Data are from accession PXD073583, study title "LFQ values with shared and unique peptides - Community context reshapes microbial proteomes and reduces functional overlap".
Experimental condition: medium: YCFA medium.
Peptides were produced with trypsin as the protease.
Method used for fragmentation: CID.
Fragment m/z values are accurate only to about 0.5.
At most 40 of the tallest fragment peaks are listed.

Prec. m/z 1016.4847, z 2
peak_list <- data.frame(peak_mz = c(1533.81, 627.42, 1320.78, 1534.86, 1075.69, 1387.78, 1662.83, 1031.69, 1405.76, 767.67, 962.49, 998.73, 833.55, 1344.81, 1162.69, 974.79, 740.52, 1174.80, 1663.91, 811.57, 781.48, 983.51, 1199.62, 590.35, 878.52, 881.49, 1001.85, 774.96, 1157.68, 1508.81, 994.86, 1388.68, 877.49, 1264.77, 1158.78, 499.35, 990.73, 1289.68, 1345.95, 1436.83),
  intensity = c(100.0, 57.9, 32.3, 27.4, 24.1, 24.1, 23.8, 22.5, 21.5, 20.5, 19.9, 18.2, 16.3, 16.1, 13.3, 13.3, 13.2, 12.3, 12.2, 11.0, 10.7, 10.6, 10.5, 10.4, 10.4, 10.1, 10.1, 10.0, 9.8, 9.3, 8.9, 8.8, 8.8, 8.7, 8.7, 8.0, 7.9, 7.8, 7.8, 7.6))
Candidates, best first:
- FMTSGGMGTMGYAIPAALGAK [0.90]
Modifications: none
Chemical formula: C89H142N22O26S3
Theoretical neutral mass: 2030.9628 Da
Mass error: -3.9 ppm
Intensity explained: 31%
Bond coverage: 9 of 20
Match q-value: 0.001
Source protein: Acetolactate synthase (SAMN02745229_03603, A0A1M6DX04)
Neutral mass: 2030.955 Da
Stretches of unproven order: F1-M2, T3-G5, G6-M7, G8-T9, P15-K21
Fragment matches:
- y7, 627.42
- y8, 740.52
- y9, 811.57
- y10, 974.79
- y11, 1031.69
- y12, 1162.69
- y14, 1320.78
- y16, 1508.81
- y19++, 877.49
- b14, 1405.76
- b10-H2O, 983.51